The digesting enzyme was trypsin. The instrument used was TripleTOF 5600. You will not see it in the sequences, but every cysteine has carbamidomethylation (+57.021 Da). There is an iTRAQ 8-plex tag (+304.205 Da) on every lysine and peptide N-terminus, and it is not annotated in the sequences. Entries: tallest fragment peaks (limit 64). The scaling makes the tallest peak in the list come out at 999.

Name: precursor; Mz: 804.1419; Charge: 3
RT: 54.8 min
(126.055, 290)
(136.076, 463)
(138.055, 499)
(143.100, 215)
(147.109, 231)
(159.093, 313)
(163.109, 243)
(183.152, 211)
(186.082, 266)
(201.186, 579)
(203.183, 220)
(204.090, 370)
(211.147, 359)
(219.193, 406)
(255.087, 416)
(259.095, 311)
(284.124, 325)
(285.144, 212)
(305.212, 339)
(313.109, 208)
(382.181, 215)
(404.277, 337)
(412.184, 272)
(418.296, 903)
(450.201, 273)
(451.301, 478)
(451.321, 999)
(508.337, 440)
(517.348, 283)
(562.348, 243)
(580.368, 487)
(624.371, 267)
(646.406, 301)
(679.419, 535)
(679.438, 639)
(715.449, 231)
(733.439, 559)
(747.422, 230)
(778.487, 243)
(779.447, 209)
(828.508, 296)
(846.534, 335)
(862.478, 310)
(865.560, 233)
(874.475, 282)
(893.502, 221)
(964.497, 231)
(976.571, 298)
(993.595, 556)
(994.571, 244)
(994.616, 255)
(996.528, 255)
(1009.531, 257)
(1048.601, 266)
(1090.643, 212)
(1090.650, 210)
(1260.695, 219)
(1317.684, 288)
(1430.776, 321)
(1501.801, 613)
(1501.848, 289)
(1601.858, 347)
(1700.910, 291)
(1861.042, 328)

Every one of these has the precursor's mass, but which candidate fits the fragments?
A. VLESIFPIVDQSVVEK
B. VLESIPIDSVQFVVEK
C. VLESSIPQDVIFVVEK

Result: A, VLESIFPIVDQSVVEK. Count the b and y ions that match: 10 for A, 8 for B and 7 for C.

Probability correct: 99%
Identified fragments: y1 (451.321) | y2 (580.368) | y3 (679.438) | y4 (778.487) | b1 (404.277) | b3 (646.406) | b4 (733.439) | b5 (846.534) | b6 (993.595) | b7 (1090.643) | y2-H2O (562.348) | y6-NH3 (976.571) | b5-H2O (828.508) | tag ion (305.212)